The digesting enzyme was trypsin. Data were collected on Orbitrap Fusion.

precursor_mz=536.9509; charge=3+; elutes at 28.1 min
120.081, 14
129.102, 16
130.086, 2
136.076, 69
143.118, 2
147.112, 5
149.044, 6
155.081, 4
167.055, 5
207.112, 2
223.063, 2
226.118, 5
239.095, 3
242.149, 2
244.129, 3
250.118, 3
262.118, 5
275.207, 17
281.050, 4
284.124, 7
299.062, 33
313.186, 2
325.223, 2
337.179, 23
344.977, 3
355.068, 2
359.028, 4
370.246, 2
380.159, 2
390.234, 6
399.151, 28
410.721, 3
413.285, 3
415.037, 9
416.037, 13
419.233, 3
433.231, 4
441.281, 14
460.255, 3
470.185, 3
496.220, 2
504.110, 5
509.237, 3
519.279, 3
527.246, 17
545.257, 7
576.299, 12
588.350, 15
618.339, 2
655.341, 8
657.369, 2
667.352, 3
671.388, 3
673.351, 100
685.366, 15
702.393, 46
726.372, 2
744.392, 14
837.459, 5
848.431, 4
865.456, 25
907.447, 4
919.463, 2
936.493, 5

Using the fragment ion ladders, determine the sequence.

Precursor (3+) at m/z 536.9509: neutral mass 1607.831 Da.

y series, read from the C-terminus, beginning at water plus a proton (19.018):
y1 147.112: +128.094 = K
y2 275.207: +128.095 = K
y3 390.234: +115.027 = D
y4 519.279: +129.045 = E
y5 576.299: +57.020 = G
y6 673.351: +97.052 = P
y7 744.392: +71.041 = A
y8 907.447: +163.055 = Y
The last y ion falls 701.39 short of MH+, which corresponds to a gap, not read here

Take a proton (1.007) as the start and read the b series from the N-terminus:
b? 370.246: +369.239 = a gap, not read here
b? 441.281: +71.035 = A
b? 588.350: +147.069 = F
b? 702.393: +114.043 = N
b? 865.456: +163.063 = Y
b? 936.493: +71.037 = A

Combined: (369.239 Da)AFNYAPGEDKK. These steps give only the mass of each gap.

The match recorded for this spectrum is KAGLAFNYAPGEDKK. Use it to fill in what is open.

KAGL accounts for the 369.239 gap (calc. 369.238).
The whole peptide comes to 1607.831 Da, against 1607.831 measured.

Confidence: firm, 99%
Fragment assignments: 120.081 -> b3-H2O++, 129.102 -> y1-H2O+, 130.086 -> y1-NH3+, 136.076 -> Y immonium, 147.112 -> y1+, 155.081 -> internal PG, 226.118 -> internal APG, 242.149 -> internal AGL, 244.129 -> internal DK, 262.118 -> internal FN, 275.207 -> y2+, 284.124 -> internal PGE, 313.186 -> internal AGLA, 337.179 -> y6++, 370.246 -> b4+, 390.234 -> y3+, 399.151 -> internal PGED, 413.285 -> a5+, 433.231 -> b8++, 441.281 -> b5+, 496.220 -> internal AFNY, 519.279 -> y4+, 527.246 -> internal PGEDK, 576.299 -> y5+, 588.350 -> b6+, 655.341 -> y6-H2O+, 673.351 -> y6+, 685.366 -> b7-NH3+, 702.393 -> b7+, 726.372 -> y7-H2O+, 744.392 -> y7+, 837.459 -> a8+, 848.431 -> b8-NH3+, 865.456 -> b8+, 907.447 -> y8+, 919.463 -> b9-NH3+, 936.493 -> b9+